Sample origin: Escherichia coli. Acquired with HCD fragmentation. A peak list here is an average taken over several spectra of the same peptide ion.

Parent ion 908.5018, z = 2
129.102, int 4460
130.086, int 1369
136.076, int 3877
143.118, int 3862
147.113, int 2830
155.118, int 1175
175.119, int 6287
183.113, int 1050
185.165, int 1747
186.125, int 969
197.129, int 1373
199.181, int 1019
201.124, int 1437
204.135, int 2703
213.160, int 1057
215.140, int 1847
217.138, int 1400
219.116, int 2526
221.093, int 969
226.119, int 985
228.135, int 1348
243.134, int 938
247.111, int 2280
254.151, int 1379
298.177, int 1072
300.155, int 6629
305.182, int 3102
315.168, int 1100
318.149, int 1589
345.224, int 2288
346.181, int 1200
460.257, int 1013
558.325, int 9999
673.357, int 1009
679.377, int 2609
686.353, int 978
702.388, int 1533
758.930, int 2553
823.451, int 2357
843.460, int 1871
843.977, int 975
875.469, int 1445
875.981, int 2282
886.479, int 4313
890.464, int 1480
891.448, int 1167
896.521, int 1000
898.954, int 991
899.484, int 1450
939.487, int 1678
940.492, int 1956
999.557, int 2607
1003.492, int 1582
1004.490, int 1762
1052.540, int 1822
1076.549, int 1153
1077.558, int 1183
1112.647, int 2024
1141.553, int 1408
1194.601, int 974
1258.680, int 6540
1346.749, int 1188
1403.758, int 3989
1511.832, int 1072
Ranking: {"AVEIGSFLLGRDPK[Formyl]TGK": "highly likely, 95%"}
Mods: formylation on K14
Theoretical neutral mass: 1814.9890 Da
Share of listed intensity explained: 54%
Bond coverage: 12 of 16
Protein's organism: Escherichia coli
Order not fixed by the main ion series: A1-V2, S6-F7, G10-R11, P13-K14
Peak annotations: 147.113 -> y1, 204.135 -> y2, 305.182 -> y3, 558.325 -> y5, 673.357 -> y6, 886.479 -> y8, 999.557 -> y9, 1112.647 -> y10, 1346.749 -> y12, 1403.758 -> y13, 702.388 -> y13²⁺, 758.930 -> y14²⁺, 823.451 -> y15²⁺, 300.155 -> b3, 1258.680 -> b12, 1511.832 -> b14, 129.102 -> y1-H2O, 130.086 -> y1-NH3, 186.125 -> y2-H2O, 686.353 -> b7-H2O, 143.118 -> a2, 899.484 -> prec-H2O²⁺, 215.140 -> internal EI-CO, 243.134 -> internal EI, 254.151 -> internal PK[Formyl], 315.168 -> internal K[Formyl]TG